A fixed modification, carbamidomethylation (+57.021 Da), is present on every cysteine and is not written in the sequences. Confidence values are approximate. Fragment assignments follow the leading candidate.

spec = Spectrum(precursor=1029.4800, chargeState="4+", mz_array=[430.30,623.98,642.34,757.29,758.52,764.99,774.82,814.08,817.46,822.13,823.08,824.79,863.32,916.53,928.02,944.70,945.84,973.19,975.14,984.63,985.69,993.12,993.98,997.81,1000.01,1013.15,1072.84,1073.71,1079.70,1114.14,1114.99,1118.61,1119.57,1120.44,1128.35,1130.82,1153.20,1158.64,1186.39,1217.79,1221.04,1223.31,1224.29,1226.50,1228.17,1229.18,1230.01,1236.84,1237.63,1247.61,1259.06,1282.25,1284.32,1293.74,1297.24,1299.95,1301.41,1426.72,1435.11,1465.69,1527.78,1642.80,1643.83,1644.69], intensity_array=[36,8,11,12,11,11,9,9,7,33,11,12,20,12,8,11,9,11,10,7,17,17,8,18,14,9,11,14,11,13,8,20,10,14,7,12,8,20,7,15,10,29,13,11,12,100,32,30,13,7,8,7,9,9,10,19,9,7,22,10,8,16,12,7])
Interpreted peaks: {"1236.84": "y21++", "824.79": "y21+++", "822.13": "b16++", "1229.18": "b23++", "1293.74": "b24++", "1301.41": "y22++ or y11"}
Call: DDQPVESTKEASVAGEETLDDQIKDILEATEEDHTEK
Certainty: 0.60
Alternatives: none of these, probability 0.40

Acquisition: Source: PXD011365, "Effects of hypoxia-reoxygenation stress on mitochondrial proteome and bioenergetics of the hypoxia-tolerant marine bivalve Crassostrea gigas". The biological source of the sample is Magallana gigas. Recorded for this sample: material: gill mitochondria; extract: phosphoprotein-enriched mitochondrial proteins. enzyme=trypsin. Low-resolution MS/MS; allow 0.5 m/z on fragment masses.